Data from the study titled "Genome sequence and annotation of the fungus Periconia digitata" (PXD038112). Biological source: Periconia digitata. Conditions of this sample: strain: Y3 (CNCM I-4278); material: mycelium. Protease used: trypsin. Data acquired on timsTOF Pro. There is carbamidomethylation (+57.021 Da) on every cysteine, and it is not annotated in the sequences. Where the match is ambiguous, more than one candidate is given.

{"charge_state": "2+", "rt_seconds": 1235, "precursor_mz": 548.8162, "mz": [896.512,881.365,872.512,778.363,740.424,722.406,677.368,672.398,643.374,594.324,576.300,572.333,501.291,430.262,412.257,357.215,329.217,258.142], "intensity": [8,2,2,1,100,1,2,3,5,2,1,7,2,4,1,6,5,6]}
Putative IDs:
  SLGVPAAAPSVK [99%]
Formula: C49H85N13O15
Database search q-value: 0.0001
Protein's organism: Periconia digitata
Neutral mass: 1095.618 Da
Labelled peaks:
258.142,b3
329.217,a4
357.215,b4
412.257,y4-H2O
430.262,y4
501.291,y5
572.333,y6
643.374,y7
722.406,y8-H2O
740.424,y8
896.512,y10